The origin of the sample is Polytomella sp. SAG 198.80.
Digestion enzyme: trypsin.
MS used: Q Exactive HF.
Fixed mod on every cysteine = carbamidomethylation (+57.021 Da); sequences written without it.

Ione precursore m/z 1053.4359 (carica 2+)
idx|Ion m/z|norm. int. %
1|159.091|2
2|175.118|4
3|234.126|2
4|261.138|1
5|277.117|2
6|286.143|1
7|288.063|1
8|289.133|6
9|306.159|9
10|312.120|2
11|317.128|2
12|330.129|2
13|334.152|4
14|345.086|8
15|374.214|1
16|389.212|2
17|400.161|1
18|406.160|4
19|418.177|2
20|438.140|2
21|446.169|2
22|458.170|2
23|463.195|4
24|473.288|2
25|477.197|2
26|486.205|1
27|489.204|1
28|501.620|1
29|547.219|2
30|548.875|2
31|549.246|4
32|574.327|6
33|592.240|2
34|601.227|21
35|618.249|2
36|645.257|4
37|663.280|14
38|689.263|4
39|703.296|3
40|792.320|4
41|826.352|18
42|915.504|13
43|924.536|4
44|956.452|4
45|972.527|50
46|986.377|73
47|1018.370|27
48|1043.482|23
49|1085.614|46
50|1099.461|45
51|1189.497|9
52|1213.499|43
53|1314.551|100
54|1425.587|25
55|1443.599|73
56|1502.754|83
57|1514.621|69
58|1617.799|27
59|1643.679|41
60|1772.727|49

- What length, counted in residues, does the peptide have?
  16 residues.

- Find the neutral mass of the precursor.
  A neutral mass of 2104.857 Da follows from (m/z − 1.00728) × 2.

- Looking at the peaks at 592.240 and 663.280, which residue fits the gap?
  The gap equals 71.040 and corresponds to alanine (A), which has a residue mass of 71.037.

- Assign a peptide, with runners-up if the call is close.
  WFEEAETNICYNCVDR
ID confidence: very high, 99%

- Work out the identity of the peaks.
  175.118 = y1 | 389.212 = y3 | 549.246 = y4 | 826.352 = y6 | 986.377 = y7 | 1099.461 = y8 | 1213.499 = y9 | 1314.551 = y10 | 1514.621 = y12 | 1643.679 = y13 | 1772.727 = y14 | 334.152 = b2 | 463.195 = b3 | 592.240 = b4 | 663.280 = b5 | 792.320 = b6 | 1443.599 = b11 | 645.257 = b5-H2O | 1425.587 = b11-H2O | 306.159 = a2 | 277.117 = internal FE | 312.120 = internal EEA-H2O | 330.129 = internal EEA | 406.160 = internal FEE | 438.140 = internal CYN | 477.197 = internal FEEA | 159.091 = immonium W

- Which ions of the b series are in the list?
  b2, b3, b4, b5, b6 and b11.

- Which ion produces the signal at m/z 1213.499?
  The signal at m/z 1213.499 corresponds to y9, namely the last 9 residues (NICYNCVDR), charge 1+.

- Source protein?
  acetate--CoA ligase (PPAR00522_LOCUS4454, A0A7S0USI9, Polytomella parva), residues 81 to 96 (shared; other genes: 1).